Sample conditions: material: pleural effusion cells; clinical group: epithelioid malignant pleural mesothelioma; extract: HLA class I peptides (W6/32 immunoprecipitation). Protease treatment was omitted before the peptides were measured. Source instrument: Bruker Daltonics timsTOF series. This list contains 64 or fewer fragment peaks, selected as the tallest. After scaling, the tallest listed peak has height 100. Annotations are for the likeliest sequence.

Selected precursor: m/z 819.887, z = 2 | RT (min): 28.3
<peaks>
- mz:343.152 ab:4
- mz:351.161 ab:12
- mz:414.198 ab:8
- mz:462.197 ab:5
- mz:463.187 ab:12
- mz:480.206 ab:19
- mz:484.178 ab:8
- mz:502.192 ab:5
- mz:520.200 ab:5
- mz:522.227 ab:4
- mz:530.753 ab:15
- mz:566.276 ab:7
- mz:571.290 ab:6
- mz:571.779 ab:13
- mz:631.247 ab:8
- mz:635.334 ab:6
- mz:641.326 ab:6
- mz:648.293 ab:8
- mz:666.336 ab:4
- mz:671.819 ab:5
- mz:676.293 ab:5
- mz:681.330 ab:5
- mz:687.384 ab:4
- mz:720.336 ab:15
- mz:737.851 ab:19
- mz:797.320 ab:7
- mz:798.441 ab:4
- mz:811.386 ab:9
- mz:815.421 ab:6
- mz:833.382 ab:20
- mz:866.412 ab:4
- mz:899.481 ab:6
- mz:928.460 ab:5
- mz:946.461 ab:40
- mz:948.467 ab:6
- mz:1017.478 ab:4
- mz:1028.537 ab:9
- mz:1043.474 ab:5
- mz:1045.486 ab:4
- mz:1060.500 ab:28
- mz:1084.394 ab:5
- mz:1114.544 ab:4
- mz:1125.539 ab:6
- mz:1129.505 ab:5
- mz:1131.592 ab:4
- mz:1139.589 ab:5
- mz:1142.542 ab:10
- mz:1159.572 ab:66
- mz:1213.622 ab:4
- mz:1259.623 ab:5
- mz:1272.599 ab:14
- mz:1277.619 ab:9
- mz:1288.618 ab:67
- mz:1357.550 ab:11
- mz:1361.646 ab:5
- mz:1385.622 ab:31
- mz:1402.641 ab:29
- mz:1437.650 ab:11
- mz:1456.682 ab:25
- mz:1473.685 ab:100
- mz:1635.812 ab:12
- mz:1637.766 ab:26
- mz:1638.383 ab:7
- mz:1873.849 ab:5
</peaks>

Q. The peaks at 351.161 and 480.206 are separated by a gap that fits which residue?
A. They sit 129.045 apart, and that matches glutamate (E) (residue mass 129.043).

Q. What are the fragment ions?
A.
ion	m/z
internal NVE	343.152
y3	351.161
internal VENA	414.198
y4-H2O	462.197
y4-NH3	463.187
y4	480.206
b5-H2O	502.192
b5	520.200
b10-NH3²⁺	522.227
b10²⁺	530.753
b11-H2O²⁺	571.290
b11-NH3²⁺	571.779
b6	648.293
y6-NH3	676.293
y13-NH3²⁺	681.330
parent-NH3²⁺	811.386
b8	833.382
b9-H2O	928.460
b9	946.461
b10-NH3	1043.474
b10	1060.500
b11-NH3	1142.542
b11	1159.572
y12-H2O	1259.623
y12	1277.619
b12	1288.618
y13-NH3	1361.646
b13-NH3	1385.622
b13	1402.641
b14-NH3	1456.682
b14	1473.685

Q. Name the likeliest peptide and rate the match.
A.
1. METSAKANINVENAF (high, 99%)

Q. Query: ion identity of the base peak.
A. m/z 1473.685, ion b14, the first 14 residues (METSAKANINVENA), charge 1+.

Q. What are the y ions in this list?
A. y3, y4 and y12.